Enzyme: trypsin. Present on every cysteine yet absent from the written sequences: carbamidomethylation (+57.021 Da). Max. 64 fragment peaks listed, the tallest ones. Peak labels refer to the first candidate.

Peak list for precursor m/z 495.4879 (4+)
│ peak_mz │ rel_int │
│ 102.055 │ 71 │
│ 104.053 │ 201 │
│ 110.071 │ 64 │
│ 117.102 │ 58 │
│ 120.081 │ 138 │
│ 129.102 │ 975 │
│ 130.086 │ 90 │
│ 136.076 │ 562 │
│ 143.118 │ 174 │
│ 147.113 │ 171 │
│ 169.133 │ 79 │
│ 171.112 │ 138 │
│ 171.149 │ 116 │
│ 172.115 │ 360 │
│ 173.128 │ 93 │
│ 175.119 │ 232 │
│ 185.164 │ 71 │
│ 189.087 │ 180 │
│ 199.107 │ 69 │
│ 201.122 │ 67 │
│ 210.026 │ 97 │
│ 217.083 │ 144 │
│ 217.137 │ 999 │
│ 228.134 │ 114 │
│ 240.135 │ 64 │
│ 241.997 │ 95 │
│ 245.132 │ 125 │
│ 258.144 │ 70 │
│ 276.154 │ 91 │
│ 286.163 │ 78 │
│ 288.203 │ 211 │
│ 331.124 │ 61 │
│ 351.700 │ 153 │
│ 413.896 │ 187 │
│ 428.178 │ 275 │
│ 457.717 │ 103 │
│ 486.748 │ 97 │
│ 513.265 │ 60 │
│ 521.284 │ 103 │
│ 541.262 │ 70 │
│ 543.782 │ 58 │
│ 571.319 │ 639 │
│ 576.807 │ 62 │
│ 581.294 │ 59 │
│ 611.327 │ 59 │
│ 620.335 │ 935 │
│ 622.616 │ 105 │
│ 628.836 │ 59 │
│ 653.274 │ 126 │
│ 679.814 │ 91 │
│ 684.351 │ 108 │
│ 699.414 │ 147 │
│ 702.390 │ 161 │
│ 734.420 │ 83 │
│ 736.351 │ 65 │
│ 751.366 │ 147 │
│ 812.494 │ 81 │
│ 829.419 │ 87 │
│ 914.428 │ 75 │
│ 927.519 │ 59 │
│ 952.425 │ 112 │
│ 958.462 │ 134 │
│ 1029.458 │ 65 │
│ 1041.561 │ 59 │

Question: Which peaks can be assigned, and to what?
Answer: 102.055 (Imm-E); 104.053 (Imm-M); 129.102 (y1-H2O); 130.086 (y1-NH3); 136.076 (Imm-Y); 147.113 (y1); 173.128 (a2); 201.122 (b2); 258.144 (y2-H2O); 276.154 (y2); 457.717 (y7(2+)); 620.335 (y5); 622.616 (y15(3+)); 679.814 (y11(2+)); 751.366 (y6); 914.428 (y7); 1029.458 (y8)

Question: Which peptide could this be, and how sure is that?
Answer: {"LSEYKSELDYMSKEEK": "99%"}

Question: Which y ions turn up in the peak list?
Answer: y1, y2, y5, y6, y7, y8, y11 and y15.

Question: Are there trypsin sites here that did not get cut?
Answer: n = 2; after K5 and K13.

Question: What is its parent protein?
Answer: Titin (Ttn, A2ASS6), residues 34004 to 34019.

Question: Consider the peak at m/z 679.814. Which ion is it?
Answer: The peak at m/z 679.814 is assigned to y11(2+), which represents the last 11 residues (SELDYMSKEEK), charge 2+.